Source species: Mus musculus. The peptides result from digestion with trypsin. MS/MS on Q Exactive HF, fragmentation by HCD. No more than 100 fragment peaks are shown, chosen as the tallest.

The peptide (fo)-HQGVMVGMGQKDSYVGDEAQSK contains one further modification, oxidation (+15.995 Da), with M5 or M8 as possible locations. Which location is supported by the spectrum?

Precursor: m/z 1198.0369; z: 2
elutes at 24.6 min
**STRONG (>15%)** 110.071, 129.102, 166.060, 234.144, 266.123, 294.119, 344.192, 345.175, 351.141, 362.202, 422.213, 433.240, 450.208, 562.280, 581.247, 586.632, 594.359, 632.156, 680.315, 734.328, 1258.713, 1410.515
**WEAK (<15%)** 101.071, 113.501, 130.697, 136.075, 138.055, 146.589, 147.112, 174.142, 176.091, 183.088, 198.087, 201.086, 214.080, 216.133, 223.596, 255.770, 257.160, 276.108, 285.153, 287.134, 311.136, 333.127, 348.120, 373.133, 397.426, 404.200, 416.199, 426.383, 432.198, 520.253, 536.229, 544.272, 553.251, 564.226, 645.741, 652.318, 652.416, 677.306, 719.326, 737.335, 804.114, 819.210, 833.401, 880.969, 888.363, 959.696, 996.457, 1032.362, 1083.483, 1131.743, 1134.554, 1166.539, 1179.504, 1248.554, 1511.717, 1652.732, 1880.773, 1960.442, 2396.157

b(5) at 581.247, b(6) at 680.315 and b(7) at 737.335 will fit M8 but will not fit M5. Result: site M8, (fo)-HQGVMVGM(ox)GQKDSYVGDEAQSK.

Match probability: 0.90
Assigned peaks: 101.071 (imm(Q)); 110.071 (imm(H)); 129.102 (y(1)-H2O); 136.075 (imm(Y)); 147.112 (y(1)); 166.060 (b(1)); 201.086 (internal EA); 216.133 (y(2)-H2O); 234.144 (y(2)); 257.160 (internal QK); 266.123 (a(2)); 276.108 (b(2)-H2O); 285.153 (internal QGV); 287.134 (internal AQS); 294.119 (b(2)); 333.127 (b(3)-H2O); 344.192 (y(3)-H2O); 345.175 (y(3)-NH3); 351.141 (b(3)); 362.202 (y(3)); 373.133 (internal GDEA); 422.213 (a(4)); 432.198 (b(4)-H2O); 433.240 (y(4)); 450.208 (b(4)); 544.272 (y(5)-H2O); 553.251 (a(5)); 562.280 (y(5)); 564.226 (b(5)-NH3); 581.247 (b(5)); 652.318 (a(6)); 677.306 (y(6)); 680.315 (b(6)); 719.326 (b(7)-H2O); 734.328 (y(7)); 737.335 (b(7)); 833.401 (y(8)); 996.457 (y(9)); 1083.483 (y(10))